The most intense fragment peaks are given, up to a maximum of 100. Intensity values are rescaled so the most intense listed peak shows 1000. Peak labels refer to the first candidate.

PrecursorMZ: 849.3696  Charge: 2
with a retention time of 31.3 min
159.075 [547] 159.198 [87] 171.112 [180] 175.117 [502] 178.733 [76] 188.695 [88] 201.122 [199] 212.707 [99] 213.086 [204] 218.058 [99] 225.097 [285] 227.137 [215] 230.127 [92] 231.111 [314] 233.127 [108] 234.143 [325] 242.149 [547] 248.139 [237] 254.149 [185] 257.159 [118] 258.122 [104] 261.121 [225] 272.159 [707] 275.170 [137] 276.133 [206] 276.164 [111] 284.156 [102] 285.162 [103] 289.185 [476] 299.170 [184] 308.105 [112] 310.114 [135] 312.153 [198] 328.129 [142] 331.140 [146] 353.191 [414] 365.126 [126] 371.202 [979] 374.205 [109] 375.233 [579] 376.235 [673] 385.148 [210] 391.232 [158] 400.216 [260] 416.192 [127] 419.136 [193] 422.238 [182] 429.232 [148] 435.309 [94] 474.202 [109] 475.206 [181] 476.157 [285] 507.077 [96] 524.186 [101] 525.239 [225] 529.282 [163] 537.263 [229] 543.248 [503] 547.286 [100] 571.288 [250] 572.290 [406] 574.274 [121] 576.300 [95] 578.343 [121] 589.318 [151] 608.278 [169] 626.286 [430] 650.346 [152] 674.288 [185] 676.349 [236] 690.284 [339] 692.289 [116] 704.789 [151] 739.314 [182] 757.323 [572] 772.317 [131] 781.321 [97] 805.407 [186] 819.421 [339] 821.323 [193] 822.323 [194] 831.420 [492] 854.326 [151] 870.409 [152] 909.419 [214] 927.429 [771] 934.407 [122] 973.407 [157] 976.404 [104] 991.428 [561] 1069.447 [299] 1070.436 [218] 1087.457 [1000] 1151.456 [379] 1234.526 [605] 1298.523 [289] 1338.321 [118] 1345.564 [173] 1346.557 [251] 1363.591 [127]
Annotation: y2+ 234.143, y3+ 371.202, y5+ 543.248, y6+ 674.288, y7+ 821.323, y8+ 934.407, y9+ 991.428, y10+ 1151.456, y11+ 1298.523, b2+ 159.075, b3+ 272.159, b4+ 400.216, b5+ 547.286, y3-H2O+ 353.191, y5-H2O+ 525.239, y7-CH4SO+ 757.323, y8-CH4SO+ 870.409, y9-CH4SO+ 927.429, y9-H2O+ 973.407, y10-CH4SO+ 1087.457, y11-CH4SO+ 1234.526, y12-H2O++ 704.789, b3-H2O+ 254.149, b6-NH3+ 690.284, internal GLQ 299.170, internal GDH 310.114, internal C(cam)GL 331.140, internal FC(cam)G 365.126, y7+ iso1 822.323
Ranked matches:
  TGLQFC(cam)GLM(ox)MGDHSK: 55%
  TGLQFC(cam)GLMM(ox)GDHSK: 40%
These differ only in where the modification sits.
Protein: Nucleoside-diphosphate-sugar pyrophosphorylase/translation initiation factor 2B gamma/epsilon subunits-like protein (Fjoh_0108, A5FNS9)
Position in protein: 293-307
Measured neutral mass: 1696.725 Da

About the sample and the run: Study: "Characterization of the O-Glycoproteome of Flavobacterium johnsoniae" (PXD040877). The analysed material came from Flavobacterium johnsoniae UW101. Conditions of this sample: strain: UW101; material: soluble fraction; extract: SDS-PAGE gel bands, trypsin digest. Cleaved with trypsin. Acquired on Orbitrap Fusion Lumos.